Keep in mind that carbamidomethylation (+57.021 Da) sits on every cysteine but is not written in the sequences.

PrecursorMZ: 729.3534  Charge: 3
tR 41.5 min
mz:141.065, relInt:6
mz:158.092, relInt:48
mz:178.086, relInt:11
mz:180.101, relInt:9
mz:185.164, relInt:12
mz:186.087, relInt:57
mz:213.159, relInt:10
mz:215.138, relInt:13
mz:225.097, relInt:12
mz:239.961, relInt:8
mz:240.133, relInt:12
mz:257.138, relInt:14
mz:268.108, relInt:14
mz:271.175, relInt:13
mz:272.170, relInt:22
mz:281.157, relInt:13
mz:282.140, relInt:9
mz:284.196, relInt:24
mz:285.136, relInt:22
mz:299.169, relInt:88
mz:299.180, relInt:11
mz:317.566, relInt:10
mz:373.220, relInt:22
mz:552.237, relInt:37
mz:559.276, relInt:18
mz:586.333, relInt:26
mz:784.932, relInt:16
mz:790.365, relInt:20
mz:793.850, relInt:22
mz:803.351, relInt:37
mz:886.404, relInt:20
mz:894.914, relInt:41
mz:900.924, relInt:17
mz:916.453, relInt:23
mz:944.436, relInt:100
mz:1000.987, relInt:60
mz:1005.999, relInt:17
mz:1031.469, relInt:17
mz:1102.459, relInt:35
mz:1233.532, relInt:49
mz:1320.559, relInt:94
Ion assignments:
272.170 y2
373.220 y3
586.333 y5
916.453 y8
1031.469 y9
1233.532 y11
1320.559 y12
894.914 y16++
944.436 y17++
1000.987 y18++
186.087 b2
299.169 b3
793.850 y14-H2O++
886.404 y16-NH3++
281.157 b3-H2O
282.140 b3-NH3
158.092 a2
271.175 a3
185.164 internal LV-CO
213.159 internal LV
225.097 internal HS
257.138 internal FH-CO
284.196 internal ALV
285.136 internal FH
Best candidate: NALVAIFHSSDDSNENVTPR (prob. 99%)
Modified residues: none
Share of listed intensity explained: 74%
Backbone bonds with an ion: 10 of 19
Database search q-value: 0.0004
Observed mass: 2185.038 Da
Order not shown by the fragments: N1-A2, A5-H8, S10-D11, S13-E15, N16-V17, P19-R20

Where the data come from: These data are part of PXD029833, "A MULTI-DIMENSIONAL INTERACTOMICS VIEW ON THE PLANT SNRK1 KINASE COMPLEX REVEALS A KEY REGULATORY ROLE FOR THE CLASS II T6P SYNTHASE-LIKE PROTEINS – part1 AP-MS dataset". Sampled organism(s): Arabidopsis thaliana. Peptides were produced with trypsin as the protease.